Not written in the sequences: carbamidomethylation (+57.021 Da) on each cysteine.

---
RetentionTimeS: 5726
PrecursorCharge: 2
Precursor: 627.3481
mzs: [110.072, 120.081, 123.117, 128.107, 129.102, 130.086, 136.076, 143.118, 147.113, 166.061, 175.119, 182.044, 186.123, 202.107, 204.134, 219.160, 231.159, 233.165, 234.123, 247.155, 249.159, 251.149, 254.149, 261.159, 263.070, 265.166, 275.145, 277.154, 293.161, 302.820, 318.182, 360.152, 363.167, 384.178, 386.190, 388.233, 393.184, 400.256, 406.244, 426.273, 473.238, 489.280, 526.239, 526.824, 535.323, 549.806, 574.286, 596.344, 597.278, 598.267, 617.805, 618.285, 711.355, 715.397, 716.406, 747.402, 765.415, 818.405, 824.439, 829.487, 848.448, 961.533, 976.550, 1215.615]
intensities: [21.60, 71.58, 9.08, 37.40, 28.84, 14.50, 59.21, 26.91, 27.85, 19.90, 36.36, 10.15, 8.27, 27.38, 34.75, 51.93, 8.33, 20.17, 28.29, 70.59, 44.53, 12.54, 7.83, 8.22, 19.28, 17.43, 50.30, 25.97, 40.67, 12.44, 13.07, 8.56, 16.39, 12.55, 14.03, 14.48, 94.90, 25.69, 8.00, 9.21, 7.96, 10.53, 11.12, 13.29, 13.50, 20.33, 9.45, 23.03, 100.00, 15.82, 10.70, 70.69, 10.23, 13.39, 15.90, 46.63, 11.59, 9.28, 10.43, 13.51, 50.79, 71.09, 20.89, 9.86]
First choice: (ac)-IHLTPDFLAGK
Chance of being right: 80%
Measured neutral mass: 1252.682 Da
What each peak is: F immonium 120.08, y9 961.53, y8 848.45, y7 747.40, b2 293.16, a1 128.11, y2 204.13, y1-H2O 129.10, y1 147.11, H immonium 110.07, y10++ 549.81, a2 265.17, y1-NH3 130.09, b3-H2O 388.23, y5 535.32, b4-H2O 489.28, y2-H2O 186.12, b3 406.24, internal PDFL 473.24

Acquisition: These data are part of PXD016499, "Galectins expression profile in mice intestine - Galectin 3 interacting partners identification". The specimen is from Mus musculus. Conditions of this sample: strain: C57BL/6; material: jejunum enterocytes. Proteolytic enzyme: trypsin. These are HCD spectra.